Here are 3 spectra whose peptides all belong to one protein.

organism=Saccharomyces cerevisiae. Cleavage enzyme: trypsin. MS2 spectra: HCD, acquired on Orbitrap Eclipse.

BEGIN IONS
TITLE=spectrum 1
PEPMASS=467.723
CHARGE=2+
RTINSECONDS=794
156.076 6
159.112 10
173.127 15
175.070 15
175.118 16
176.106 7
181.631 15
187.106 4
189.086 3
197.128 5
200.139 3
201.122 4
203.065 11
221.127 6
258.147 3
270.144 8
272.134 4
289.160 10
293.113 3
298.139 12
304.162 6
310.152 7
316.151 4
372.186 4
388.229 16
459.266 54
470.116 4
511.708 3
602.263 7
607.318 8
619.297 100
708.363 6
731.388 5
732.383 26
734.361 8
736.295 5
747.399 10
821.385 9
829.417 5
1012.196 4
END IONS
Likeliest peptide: DSLC(cam)AVNR [very strong, 99%]
Peak identities:
int(SL-CO)	173.127
a2	175.070
y1	175.118
int(SL)	201.122
b2	203.065
y2-NH3	272.134
y2	289.160
b3-H2O	298.139
y5++	310.152
b3	316.151
y3	388.229
y4	459.266
y5	619.297
y6	732.383

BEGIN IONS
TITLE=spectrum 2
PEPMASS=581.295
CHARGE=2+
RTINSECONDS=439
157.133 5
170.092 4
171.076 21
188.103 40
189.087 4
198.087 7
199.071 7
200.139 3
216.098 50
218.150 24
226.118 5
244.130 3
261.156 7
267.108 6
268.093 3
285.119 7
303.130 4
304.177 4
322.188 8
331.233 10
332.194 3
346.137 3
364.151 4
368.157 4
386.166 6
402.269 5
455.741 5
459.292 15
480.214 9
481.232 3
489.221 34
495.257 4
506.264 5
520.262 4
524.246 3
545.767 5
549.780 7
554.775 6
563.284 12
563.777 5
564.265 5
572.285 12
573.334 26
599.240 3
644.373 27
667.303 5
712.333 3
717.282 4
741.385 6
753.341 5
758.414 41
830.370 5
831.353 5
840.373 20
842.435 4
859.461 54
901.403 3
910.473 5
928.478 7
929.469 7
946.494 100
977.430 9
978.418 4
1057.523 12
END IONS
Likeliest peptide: NTSTNANGAIAK [very strong, 99%]
Peak identities:
int(TS-H2O)	171.076
a2	188.103
int(TS)	189.087
b2-H2O	198.087
b2-NH3	199.071
y2-H2O	200.139
b2	216.098
y2	218.150
b3-H2O	285.119
b3	303.130
y3	331.233
b4-H2O	386.166
y4	402.269
y5	459.292
parent-H2O++	572.285
y6	573.334
y7	644.373
y8-NH3	741.385
y8	758.414
b9	831.353
y9-NH3	842.435
y9	859.461
y10-H2O	928.478
y10-NH3	929.469
y10	946.494

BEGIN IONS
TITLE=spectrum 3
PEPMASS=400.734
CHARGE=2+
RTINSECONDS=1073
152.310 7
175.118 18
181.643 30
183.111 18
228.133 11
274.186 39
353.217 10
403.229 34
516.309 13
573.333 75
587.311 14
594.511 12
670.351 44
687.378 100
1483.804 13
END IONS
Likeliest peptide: INGIEVR [very strong, 99%]
Peak identities:
y1	175.118
b2	228.133
y2	274.186
y3	403.229
y4	516.309
y5	573.333
y6-NH3	670.351
y6	687.378

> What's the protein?
Putative Xaa-Pro aminopeptidase FRA1 (FRA1, Q07825).

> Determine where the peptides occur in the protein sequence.
DSLCAVNR (94-101), INGIEVR (380-386), NTSTNANGAIAK (424-435).

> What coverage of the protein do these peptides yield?
4% of the sequence (27 out of 749 residues).